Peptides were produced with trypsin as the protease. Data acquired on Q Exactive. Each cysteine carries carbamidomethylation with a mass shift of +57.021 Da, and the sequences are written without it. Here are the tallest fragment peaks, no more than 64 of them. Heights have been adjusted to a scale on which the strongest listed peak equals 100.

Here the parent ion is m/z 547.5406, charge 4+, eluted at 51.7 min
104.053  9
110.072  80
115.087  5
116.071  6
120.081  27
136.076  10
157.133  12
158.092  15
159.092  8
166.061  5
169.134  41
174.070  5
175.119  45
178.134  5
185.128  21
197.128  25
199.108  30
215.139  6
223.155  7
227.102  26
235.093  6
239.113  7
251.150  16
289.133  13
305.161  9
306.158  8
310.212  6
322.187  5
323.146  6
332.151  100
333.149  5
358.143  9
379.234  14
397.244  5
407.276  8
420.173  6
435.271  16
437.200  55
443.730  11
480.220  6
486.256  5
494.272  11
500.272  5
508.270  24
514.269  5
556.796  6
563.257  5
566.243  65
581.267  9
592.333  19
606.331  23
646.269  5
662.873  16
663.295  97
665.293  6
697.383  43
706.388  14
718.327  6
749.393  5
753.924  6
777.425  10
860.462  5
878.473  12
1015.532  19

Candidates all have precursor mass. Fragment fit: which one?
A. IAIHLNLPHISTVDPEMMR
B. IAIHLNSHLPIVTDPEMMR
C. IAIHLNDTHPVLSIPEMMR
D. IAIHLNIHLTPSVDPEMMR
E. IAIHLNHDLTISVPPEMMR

C, peptide IAIHLNDTHPVLSIPEMMR. b and y ions matched: 8 for A, 8 for B, 16 for C, 8 for D and 8 for E.

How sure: confident, 99%
Peak labels: imm. M 104.053, imm. H 110.072, a2 157.133, y1-NH3 158.092, PV-CO internal 169.134, y1 175.119, b2 185.128, PV internal 197.128, PE-CO internal 199.108, IH-CO internal 223.155, PE internal 227.102, TH internal 239.113, IH internal 251.150, y2-NH3 289.133, y2 306.158, PVL internal 310.212, AIH internal 322.187, y5-H2O(2+) 323.146, y5(2+) 332.151, PEM internal 358.143, PVLS internal 397.244, a4 407.276, y3-NH3 420.173, b4 435.271, y3 437.200, HLND internal 480.220, b9(2+) 508.270, b10(2+) 556.796, y4 566.243, b11(2+) 606.331, y5-NH3 646.269, b12(2+) 662.873, y5 663.295, b13-H2O(2+) 697.383, b13(2+) 706.388, b14-H2O(2+) 753.924, b7 777.425, b8-H2O 860.462, b8 878.473, b9 1015.532